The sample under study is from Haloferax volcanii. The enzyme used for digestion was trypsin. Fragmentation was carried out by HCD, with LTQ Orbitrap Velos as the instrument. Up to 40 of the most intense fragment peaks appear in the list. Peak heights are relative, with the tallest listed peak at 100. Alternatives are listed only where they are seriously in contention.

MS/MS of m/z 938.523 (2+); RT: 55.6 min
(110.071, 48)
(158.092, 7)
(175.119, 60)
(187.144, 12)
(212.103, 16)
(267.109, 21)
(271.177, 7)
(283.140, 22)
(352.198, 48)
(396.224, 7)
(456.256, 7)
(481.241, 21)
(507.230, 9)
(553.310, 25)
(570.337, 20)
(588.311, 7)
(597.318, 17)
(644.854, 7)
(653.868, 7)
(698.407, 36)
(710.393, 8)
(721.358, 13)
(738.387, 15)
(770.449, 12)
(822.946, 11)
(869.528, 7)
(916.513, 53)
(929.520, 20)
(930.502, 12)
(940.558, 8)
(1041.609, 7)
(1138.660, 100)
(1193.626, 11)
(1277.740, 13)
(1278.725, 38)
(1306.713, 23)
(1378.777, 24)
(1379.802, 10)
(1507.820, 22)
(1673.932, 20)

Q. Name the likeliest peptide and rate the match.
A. TLHETRPTAVSLPNALR (99%)

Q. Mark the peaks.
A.
110.071 imm(H)
158.092 y1-NH3
175.119 y1
187.144 a2
212.103 int(PN)
267.109 int(HE)
271.177 y2-NH3
283.140 int(PNA)
352.198 b3
396.224 int(LPNA)
456.256 y4-NH3
481.241 b4
553.310 y5-NH3
570.337 y5
588.311 b11-H2O++
597.318 b11++
644.854 b12-H2O++
698.407 y13++
710.393 a6
721.358 b6-NH3
738.387 b6
770.449 y7
822.946 y15-NH3++
869.528 y8
929.520 parent-H2O++
940.558 y9
1041.609 y10
1138.660 y11
1193.626 b11
1277.740 y12-NH3
1278.725 a12
1306.713 b12
1378.777 y13-NH3
1507.820 y14-NH3